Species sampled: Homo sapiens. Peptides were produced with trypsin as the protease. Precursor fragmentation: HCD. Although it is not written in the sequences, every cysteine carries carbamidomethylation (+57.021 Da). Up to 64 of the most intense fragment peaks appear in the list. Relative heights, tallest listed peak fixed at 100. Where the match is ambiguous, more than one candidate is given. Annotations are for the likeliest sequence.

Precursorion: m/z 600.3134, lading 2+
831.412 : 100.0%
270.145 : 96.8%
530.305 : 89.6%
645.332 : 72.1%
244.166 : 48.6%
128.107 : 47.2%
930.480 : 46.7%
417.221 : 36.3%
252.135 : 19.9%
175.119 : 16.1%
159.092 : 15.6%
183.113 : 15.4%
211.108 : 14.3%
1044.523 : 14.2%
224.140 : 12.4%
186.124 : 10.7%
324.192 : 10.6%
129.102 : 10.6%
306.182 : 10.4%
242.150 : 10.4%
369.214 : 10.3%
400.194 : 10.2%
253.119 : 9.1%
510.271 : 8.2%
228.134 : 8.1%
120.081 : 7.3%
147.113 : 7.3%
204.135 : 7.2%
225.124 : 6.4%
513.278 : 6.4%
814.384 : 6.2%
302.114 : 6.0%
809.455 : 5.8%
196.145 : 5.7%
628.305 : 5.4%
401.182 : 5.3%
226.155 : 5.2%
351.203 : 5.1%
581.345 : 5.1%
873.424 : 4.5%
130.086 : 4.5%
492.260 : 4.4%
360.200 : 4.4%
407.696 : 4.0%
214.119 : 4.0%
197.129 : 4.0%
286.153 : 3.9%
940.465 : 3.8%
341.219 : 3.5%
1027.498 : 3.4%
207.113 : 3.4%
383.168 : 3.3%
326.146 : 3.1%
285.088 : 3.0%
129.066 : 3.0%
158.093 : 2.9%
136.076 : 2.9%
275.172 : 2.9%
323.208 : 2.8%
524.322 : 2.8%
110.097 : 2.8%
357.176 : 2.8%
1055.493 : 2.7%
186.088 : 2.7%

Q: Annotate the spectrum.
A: 128.107 [a1]; 158.093 [y1-NH3]; 159.092 [W immonium]; 175.119 [y1]; 186.088 [int(GQ)]; 186.124 [int(NV-CO)]; 214.119 [int(NV)]; 228.134 [int(IGG)]; 242.150 [a2]; 252.135 [b2-H2O]; 253.119 [b2-NH3]; 270.145 [b2]; 286.153 [y2-NH3]; 302.114 [int(WD)]; 341.219 [a3]; 351.203 [b3-H2O]; 360.200 [y3]; 369.214 [b3]; 400.194 [y4-NH3]; 401.182 [int(VWD)]; 407.696 [y7-NH3^2]; 417.221 [y4]; 513.278 [y5-NH3]; 530.305 [y5]; 628.305 [y6-NH3]; 645.332 [y6]; 814.384 [y7-NH3]; 831.412 [y7]; 930.480 [y8]; 1027.498 [y9-NH3]; 1044.523 [y9]

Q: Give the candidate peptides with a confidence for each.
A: (ac)-LNVWDIGGQR, firm

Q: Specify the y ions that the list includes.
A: y1, y3, y4, y5, y6, y7, y8 and y9.

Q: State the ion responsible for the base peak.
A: The identity of the m/z 831.412 peak is y7: the last 7 residues (WDIGGQR), charge 1+.

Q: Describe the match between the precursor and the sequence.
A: The theoretical m/z is 600.3120, which gives an error of +2.3 ppm.